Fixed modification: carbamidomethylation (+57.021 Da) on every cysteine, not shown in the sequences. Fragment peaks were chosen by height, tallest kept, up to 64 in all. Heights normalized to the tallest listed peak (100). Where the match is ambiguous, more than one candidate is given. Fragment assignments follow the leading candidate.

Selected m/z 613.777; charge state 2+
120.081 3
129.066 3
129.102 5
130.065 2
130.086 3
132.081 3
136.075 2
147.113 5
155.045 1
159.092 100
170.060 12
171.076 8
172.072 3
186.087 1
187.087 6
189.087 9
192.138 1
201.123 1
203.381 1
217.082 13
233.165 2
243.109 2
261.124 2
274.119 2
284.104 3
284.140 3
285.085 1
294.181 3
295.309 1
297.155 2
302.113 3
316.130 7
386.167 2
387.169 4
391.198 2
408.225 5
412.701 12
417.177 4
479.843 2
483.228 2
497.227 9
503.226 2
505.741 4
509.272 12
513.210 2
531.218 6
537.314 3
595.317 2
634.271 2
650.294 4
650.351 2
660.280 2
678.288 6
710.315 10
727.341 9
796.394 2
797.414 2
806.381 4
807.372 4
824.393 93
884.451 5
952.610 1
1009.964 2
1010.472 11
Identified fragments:
  147.11 y1
  294.18 y2
  408.23 y3
  509.27 y4
  727.34 y5
  824.39 y6
  412.70 y6++
  1010.47 y7
  505.74 y7++
  217.08 b2
  129.10 y1-H2O
  130.09 y1-NH3
  391.20 y3-NH3
  710.32 y5-NH3
  806.38 y6-H2O
  807.37 y6-NH3
  497.23 y7-NH3++
  189.09 a2
  274.12 internal-DW-CO
  284.14 internal-WP
  302.11 internal-DW
  316.13 internal-PW[Dioxidation]
  417.18 internal-PW[Dioxidation]T
  531.22 internal-PW[Dioxidation]TN
  678.29 internal-PW[Dioxidation]TNF
  120.08 immonium F
  159.09 immonium W
What it could be:
1. TDWPW[Dioxidation]TNFK (0.90)
Modifications: dioxidation on W5; Calculated mass: 1225.5404 Da; Explained intensity: 78%; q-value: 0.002; Protein match: Candidate alpha glycosidase Glycoside hydrolase family 13 (Fjoh_1208, A5FKN4); Residues: 346-354; Precursor neutral mass: 1225.539 Da; Order not fixed by the main ion series: T1-D2

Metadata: In terms of species, the sample is from Flavobacterium johnsoniae UW101. Experimental condition: strain: UW101; extract: SDS-PAGE gel bands, trypsin digest. Digestion of the proteins employed trypsin. Instrument | Orbitrap Fusion Lumos.